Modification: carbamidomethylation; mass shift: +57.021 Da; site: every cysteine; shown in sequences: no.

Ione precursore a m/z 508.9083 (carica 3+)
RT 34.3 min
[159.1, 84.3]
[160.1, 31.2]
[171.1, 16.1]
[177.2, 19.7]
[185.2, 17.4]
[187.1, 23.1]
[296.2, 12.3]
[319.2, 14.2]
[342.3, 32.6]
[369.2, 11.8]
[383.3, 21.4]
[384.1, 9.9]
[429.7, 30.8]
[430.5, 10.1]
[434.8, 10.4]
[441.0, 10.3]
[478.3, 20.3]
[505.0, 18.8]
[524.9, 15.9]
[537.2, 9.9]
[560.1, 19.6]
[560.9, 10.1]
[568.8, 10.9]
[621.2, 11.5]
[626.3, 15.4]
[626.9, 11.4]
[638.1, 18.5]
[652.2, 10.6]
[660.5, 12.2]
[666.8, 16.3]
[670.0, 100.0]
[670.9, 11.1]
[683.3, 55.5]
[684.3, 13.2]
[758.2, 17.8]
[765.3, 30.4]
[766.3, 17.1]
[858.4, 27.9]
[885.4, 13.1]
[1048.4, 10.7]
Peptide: DASDQHIEDVM[Oxidation]LK[Label:13C(6)15N(2)]
ID confidence: 70%
Fragment matches: a2 at 159.1 | b2 at 187.1 | y8(2+) at 505.0 | y9(2+) at 568.8 | y10(2+) at 626.3 | y11(2+) at 670.0 | y6 at 758.2

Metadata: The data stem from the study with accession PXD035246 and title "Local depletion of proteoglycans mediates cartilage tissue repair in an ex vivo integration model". Species sampled: Sus scrofa domesticus. Recorded for this sample: material: articular cartilage explant; medium: SILAC DMEM with 10% dialyzed FBS, heavy arginine and lysine. Protein cleavage by trypsin. Fragmentation: HCD; instrument: Orbitrap Fusion Lumos. Fragment m/z values are accurate only to about 0.5.